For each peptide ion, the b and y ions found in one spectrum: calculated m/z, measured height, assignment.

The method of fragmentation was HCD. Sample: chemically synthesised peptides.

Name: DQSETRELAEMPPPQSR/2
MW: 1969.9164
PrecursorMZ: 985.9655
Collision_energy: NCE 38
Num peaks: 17
175.119 27 y1
244.093 15 b2
262.151 6 y2
487.262 18 y4
515.744 6 b9 2+
584.315 21 y5
681.368 94 y6
756.385 36 y13 2+
812.408 36 y7
846.359 6 b7
928.452 100 y16 2+
941.451 21 y8
1012.488 30 y9
1125.572 18 y10
1159.523 52 b10
1254.615 24 y11
1290.563 33 b11

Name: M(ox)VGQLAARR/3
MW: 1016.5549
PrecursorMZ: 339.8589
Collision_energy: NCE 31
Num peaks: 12
175.119 98 y1
201.632 4 y3 2+
237.151 22 y4 2+
293.693 28 y5 2+
331.220 3 y2
357.722 18 y6 2+
386.233 100 y7 2+
402.257 10 y3
435.767 18 y8 2+
473.294 24 y4
586.378 15 y5
714.437 4 y6

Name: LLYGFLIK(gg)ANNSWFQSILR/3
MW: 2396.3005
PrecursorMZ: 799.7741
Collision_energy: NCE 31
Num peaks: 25
175.119 26 y1
227.175 80 b2
288.203 13 y2
390.239 7 b3
401.287 11 y3
447.260 8 b4
488.319 40 y4
567.340 7 b9 2+
594.329 31 b5
616.378 54 y5
707.413 18 b6
763.446 100 y6
789.413 64 y12 2+
820.497 9 b7
845.955 31 y13 2+
902.497 20 y14 2+
949.525 58 y7
976.031 19 y15 2+
1004.542 31 y16 2+
1036.557 42 y8
1086.073 68 y17 2+
1150.600 20 y9
1264.643 33 y10
1335.680 49 y11
1577.818 25 y12

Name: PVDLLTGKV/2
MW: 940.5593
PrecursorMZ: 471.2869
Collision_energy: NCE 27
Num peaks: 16
118.086 5 y1
197.128 35 b2
246.181 8 y2
303.203 13 y3
312.155 29 b3
404.250 23 y4
412.747 5 b8 2+
425.239 24 b4
517.334 18 y5
538.324 13 b5
630.419 15 y6
639.371 8 b6
696.393 6 b7
745.445 100 y7
824.488 5 b8
844.514 35 y8

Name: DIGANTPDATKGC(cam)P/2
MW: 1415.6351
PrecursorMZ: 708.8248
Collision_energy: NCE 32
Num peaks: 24
116.071 58 y1
229.118 47 b2
276.101 9 y2
286.140 92 b3
333.123 3 y3
357.177 28 b4
423.195 22 y8 2+
461.218 27 y4
471.220 9 b5
473.719 7 y9 2+
562.265 18 y5
571.278 3 b12 2+
572.267 21 b6
633.302 20 y6
651.293 2 b13 2+
748.329 13 y7
845.382 100 y8
946.430 17 y9
956.432 2 b10
1060.473 14 y10
1131.510 2 y11
1141.548 2 b12
1188.531 9 y12
1301.579 5 b13

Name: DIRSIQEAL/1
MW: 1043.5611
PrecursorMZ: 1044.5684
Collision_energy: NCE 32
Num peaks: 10
229.118 3 b2
385.219 9 b3
460.240 3 y4
472.251 3 b4
585.336 3 b5
713.394 2 b6
816.457 12 y7
842.437 14 b7
913.474 6 b8
929.541 100 y8

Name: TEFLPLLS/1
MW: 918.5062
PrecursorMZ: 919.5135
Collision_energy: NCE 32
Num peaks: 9
219.134 18 y2
231.098 88 b2
332.218 6 y3
378.166 100 b3
429.271 91 y4
491.250 13 b4
542.355 5 y5
588.303 15 b5
701.387 17 b6

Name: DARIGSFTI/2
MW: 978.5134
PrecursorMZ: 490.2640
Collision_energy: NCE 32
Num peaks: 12
132.102 61 y1
187.071 2 b2
233.150 47 y2
300.659 1 b6 2+
343.172 15 b3
424.717 11 b8 2+
456.257 6 b4
513.278 10 b5
600.310 48 b6
747.378 100 b7
793.457 4 y7
848.426 53 b8

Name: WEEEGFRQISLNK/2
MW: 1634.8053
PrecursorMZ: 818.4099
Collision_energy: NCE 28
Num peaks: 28
147.113 35 y1
261.156 100 y2
316.129 40 b2
374.240 29 y3
445.172 18 b3
461.272 64 y4
531.736 6 b8 2+
531.806 10 y9 2+
574.214 5 b4
574.356 4 y5
588.278 6 b9 2+
596.328 25 y10 2+
631.794 14 b10 2+
660.849 96 y11 2+
688.336 6 b11 2+
702.414 6 y6
725.370 19 y12 2+
745.357 15 b12 2+
858.516 11 y7
934.405 12 b7
1005.584 4 y8
1175.548 63 b9
1191.648 20 y10
1262.580 39 b10
1320.691 43 y11
1375.664 68 b11
1449.733 6 y12
1489.707 35 b12

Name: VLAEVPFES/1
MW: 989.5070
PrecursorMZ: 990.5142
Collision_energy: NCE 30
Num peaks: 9
213.160 17 b2
235.092 8 y2
284.197 18 b3
382.161 10 y3
413.239 63 b4
479.214 100 y4
512.308 8 b5
578.282 10 y5
609.361 1 b6

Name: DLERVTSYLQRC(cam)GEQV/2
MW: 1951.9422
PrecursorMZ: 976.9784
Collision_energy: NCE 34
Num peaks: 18
118.086 6 y1
229.118 100 b2
246.145 18 y2
358.161 30 b3
514.262 52 b4
613.330 9 b5
681.362 21 b11 2+
714.378 9 b6
748.341 18 y6
761.378 6 b12 2+
789.888 18 b13 2+
798.402 27 y13 2+
801.410 21 b7
854.410 27 b14 2+
876.399 18 y7
918.439 18 b15 2+
919.465 100 y15 2+
964.473 33 b8

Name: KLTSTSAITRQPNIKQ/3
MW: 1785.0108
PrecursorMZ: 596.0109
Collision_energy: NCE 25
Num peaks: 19
147.076 56 y1
242.186 15 b2
275.171 19 y2
343.234 4 b3
388.255 2 y3
530.311 4 b10 2+
531.314 2 b5
594.341 13 b11 2+
599.351 7 y5
628.359 6 y11 2+
678.883 7 y12 2+
689.383 2 b7
699.889 28 b13 2+
722.399 17 y13 2+
756.431 69 b14 2+
772.923 100 y14 2+
802.467 4 b8
820.478 78 b15 2+
829.465 72 y15 2+